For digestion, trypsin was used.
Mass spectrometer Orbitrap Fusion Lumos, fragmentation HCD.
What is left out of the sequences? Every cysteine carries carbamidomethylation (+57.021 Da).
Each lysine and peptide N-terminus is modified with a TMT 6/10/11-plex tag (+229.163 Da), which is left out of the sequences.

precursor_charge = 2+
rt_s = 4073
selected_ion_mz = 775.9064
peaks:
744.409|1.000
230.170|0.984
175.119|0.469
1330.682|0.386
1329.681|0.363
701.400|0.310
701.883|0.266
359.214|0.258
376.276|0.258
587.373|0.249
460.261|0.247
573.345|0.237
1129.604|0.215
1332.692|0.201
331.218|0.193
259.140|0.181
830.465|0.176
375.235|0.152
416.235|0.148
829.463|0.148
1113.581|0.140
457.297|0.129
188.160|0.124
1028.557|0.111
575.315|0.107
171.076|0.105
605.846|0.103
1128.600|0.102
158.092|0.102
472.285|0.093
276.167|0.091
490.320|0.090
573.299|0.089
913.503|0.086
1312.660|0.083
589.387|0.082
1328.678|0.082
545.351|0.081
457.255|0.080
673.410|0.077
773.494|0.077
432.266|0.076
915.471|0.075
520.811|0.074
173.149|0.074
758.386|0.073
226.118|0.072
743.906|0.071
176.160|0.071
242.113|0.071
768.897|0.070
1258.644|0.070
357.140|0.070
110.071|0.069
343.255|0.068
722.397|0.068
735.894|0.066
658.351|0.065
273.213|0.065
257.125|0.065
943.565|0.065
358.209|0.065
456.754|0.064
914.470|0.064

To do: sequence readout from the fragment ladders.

The 2+ precursor ion, m/z 775.9064, has neutral mass 1549.798 Da.

The y ladder begins at 19.018 (water plus a proton) and is read from the C-terminus:
y1 175.119: +156.101 = R
y2 276.167: +101.048 = T
y3 375.235: +99.068 = V
y5 575.315: +200.080 = a mass that would fit A + E
Gap between the last y ion and the whole peptide (MH+): 975.49 = a stretch that the mass alone does not identify

Series: b; read from: N-terminus; start: a proton (1.007):
b1 359.214: +358.207 = E with the terminal +229.16
b2 460.261: +101.047 = T
b3 573.345: +113.084 = L/I
b4 701.400: +128.055 = Q
b5 829.463: +128.063 = Q

Given the precursor mass, the b ion at 829.463 and the y ion at 575.315 break bonds that are 147.03 apart: M(+15.99)

Reading, N- to C-terminus: ETLQQM(ox)[200.080]VTR (unresolved stretches are given as masses). L is written for L/I.

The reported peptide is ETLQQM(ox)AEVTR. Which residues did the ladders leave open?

AE weighs 200.080, for the gap of 200.080.
Its calculated mass is 1549.797 Da, and the precursor gives 1549.798.

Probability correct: 0.99
Interpreted peaks:
m/z 158.092: y1-NH3
m/z 175.119: y1
m/z 230.170: whole tag
m/z 259.140: y2-NH3
m/z 276.167: y2
m/z 331.218: a1
m/z 358.209: y3-NH3
m/z 359.214: b1
m/z 375.235: y3
m/z 432.266: a2
m/z 460.261: b2
m/z 545.351: a3
m/z 573.345: b3
m/z 575.315: y5
m/z 658.351: y6-CH4SO
m/z 673.410: a4
m/z 701.400: b4
m/z 743.906: p-CH4SO++
m/z 829.463: b5
m/z 914.470: y8-CH4SO
m/z 915.471: y8-CH4SO 13C
m/z 1128.600: y10-CH4SO